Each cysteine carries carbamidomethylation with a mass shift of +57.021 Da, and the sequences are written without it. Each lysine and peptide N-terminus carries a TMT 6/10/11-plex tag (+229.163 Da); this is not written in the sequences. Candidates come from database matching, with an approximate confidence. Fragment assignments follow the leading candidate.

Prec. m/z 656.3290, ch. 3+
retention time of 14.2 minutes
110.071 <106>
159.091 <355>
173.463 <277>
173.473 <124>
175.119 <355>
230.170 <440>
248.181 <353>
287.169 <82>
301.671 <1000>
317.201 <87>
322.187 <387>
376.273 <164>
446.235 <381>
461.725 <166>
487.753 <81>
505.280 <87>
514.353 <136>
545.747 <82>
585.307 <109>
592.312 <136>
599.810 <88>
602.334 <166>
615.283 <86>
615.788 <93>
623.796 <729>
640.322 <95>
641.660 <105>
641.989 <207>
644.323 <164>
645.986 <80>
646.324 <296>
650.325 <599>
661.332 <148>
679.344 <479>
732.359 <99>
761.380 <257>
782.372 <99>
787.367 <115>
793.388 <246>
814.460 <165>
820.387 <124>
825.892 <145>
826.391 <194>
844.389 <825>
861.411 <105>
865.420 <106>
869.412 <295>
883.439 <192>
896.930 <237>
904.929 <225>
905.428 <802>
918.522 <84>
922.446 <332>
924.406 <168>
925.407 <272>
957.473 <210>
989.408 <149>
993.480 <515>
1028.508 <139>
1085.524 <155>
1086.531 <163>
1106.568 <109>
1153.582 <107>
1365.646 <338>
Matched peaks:
| m/z | ion |
|---|---|
| 175.12 | y1 +R |
| 446.24 | y4 +PSS |
| 602.33 | y5 +R |
| 301.67 | y5++ |
| 861.41 | y8 +GSD |
| 487.75 | y9++ +I |
| 782.37 | y15++ |
| 825.89 | y16++ +S |
| 317.20 | b1 +S |
| 505.28 | b3 +ST |
| 592.31 | b4 +S |
| 679.34 | b5 +S |
| 865.42 | b6 +W |
| 922.45 | b7 +G |
| 993.48 | b8 +A |
| 1106.57 | b9 +I |
| 1365.65 | b12 +GSD |
| 761.38 | b13++ +R |
| 896.93 | b16++ +PSS |
| 585.31 | y5-NH3 |
| 787.37 | y7-NH3 |
| 844.39 | y8-NH3 |
| 957.47 | y9-NH3 |
| 1028.51 | y10-NH3 |
| 1085.52 | y11-NH3 |
| 661.33 | b5-H2O |
| 650.33 | parent-H2O+++ |
| 159.09 | immonium W |
| 230.17 | cleaved tag |
| 826.39 | y16++ iso1 |
| 1086.53 | y11-NH3 iso1 |
Call: SSTSSWGAIGSDRPSSR
Probability correct: 0.99
Modified residues: only the fixed ones
Share of listed intensity explained: 56%
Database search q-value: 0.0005
Taxon: Chaetomium thermophilum
Residues the ladder does not order: G10-D12, P14-S16

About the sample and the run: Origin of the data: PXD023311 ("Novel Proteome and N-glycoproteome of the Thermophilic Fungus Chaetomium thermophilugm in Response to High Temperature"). The sample was obtained from Thermochaetoides thermophila. Recorded for this sample: strain: CGMCC 3.17990; material: mycelium; medium: CCM medium; time: 3 days growth; temperature: 30, 50 and 55 °C mixed in one TMT set; fraction: 16. enzyme=trypsin. Mass spectrometer Q Exactive Plus, fragmentation HCD.